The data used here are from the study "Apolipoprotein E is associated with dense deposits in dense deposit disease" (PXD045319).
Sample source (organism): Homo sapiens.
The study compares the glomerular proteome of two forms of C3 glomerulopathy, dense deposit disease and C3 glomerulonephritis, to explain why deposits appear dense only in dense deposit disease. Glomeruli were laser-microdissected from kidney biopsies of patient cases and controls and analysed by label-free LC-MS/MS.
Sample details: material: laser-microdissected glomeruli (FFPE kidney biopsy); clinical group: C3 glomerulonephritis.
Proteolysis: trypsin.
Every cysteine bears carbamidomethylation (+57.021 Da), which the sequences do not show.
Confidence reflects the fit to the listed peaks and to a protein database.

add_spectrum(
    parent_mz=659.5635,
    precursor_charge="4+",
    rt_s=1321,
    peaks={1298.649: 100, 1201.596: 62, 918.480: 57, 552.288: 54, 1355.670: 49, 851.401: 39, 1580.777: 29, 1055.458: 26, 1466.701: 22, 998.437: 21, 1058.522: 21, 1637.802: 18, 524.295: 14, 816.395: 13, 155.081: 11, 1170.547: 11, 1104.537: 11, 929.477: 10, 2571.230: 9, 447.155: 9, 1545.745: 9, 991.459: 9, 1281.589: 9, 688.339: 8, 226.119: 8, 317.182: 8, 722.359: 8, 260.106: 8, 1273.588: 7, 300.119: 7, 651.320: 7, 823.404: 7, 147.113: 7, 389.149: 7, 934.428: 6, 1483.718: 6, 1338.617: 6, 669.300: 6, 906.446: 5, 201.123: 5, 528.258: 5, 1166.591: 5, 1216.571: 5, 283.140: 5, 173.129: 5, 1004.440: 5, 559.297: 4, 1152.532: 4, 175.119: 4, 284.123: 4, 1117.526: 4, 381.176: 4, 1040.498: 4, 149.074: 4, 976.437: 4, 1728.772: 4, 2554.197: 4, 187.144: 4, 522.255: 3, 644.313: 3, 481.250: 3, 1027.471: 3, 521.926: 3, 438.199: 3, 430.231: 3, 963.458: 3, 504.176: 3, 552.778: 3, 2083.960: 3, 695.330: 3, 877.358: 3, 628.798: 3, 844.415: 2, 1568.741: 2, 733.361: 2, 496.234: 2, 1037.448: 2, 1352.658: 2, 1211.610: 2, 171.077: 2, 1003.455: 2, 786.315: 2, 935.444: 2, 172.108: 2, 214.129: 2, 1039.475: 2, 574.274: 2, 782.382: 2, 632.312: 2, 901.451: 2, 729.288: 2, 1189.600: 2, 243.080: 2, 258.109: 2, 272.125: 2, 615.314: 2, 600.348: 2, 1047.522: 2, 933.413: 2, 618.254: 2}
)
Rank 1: RGPP[+15.9949]GAP[+15.9949]GEM[+15.9949]GPQGPPGEP[+15.9949]GFRGAP[+15.9949]GK [medium, 70%]
Assigned peaks:
y1 147.113
int GP 155.081
int P[+15.9949]G 171.077
b2 214.129
int PQ 226.119
int GPQ 283.140
int PGE 284.123
int P[+15.9949]GE 300.119
y3 317.182
int PPGE 381.176
int P[+15.9949]GEM[+15.9949] 447.155
b5 481.250
int P[+15.9949]GEM[+15.9949]G 504.176
a6 524.295
b6 552.288
y11^2+ 552.778
b14^2+ 669.300
y21^3+ 695.330
b8 722.359
y15-18^2+ 733.361
y16-17^2+ 782.382
a9 823.404
b9 851.401
y9-17 901.451
y9 918.480
b11-64 991.459
b10 998.437
b11-18 1037.448
y10 1047.522
b11 1055.458
y11 1104.537
y12 1201.596
b13-64 1216.571
b14-64 1273.588
y13 1298.649
y14 1355.670
y15-17 1466.701
y15 1483.718
y16 1580.777
y17 1637.802
y21 2083.960